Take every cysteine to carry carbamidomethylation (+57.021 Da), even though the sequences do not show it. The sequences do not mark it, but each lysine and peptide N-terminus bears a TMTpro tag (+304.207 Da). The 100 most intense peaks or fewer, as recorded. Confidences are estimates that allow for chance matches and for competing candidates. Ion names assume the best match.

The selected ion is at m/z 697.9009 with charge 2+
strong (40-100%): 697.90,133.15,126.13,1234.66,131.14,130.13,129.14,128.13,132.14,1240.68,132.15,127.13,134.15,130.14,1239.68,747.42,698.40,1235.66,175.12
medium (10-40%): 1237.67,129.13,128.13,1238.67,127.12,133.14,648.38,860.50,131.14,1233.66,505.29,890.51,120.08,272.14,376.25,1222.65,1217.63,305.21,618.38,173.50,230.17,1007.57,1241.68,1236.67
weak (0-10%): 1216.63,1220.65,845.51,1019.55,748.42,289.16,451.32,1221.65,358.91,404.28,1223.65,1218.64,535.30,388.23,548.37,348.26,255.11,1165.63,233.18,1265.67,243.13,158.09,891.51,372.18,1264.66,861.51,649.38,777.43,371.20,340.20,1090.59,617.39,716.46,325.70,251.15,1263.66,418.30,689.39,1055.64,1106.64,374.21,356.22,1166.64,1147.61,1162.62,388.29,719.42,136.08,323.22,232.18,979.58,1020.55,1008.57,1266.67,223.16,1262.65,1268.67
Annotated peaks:
120.08  F immonium
126.13  tag reporter
127.12  tag reporter
127.13  tag reporter
128.13  tag reporter
128.13  tag reporter
129.13  tag reporter
129.14  tag reporter
130.13  tag reporter
130.14  tag reporter
131.14  tag reporter
131.14  tag reporter
132.14  tag reporter
132.15  tag reporter
133.14  tag reporter
133.15  tag reporter
134.15  tag reporter
158.09  y1-NH3
175.12  y1
272.14  y2-NH3
289.16  y2
305.21  intact tag
348.26  a1
356.22  int(IEL)
371.20  y3-NH3
372.18  int(EIE)
376.25  b1
388.23  y3
505.29  b2
535.30  y4
618.38  b3
648.38  y5
649.38  y5 isotope
689.39  p-NH3²⁺
697.90  p²⁺
698.40  p²⁺ isotope
719.42  a4
747.42  b4
748.42  b4 isotope
777.43  y6
860.50  b5
861.51  b5 isotope
890.51  y7
891.51  y7 isotope
979.58  a6
1007.57  b6
1008.57  b6 isotope
1019.55  y8
1020.55  y8 isotope
1106.64  b7
Possible peptides:
1) AEIELFVNR (confidence 99%)
Elemental formula: C57[13C]7H104N14[15N]2O18
Mass error: -1.3 ppm
Backbone bonds with an ion: 8 of 8
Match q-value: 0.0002
From protein: Transmembrane 9 superfamily member 2 (Tm9sf2, Q66HG5)
Protein's organism: Rattus norvegicus

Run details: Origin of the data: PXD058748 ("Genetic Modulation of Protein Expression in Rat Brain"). The sample is from Rattus norvegicus. Sample conditions: material: whole brain. The digesting enzyme was trypsin. Fragmentation by HCD; spectra measured on Orbitrap Fusion.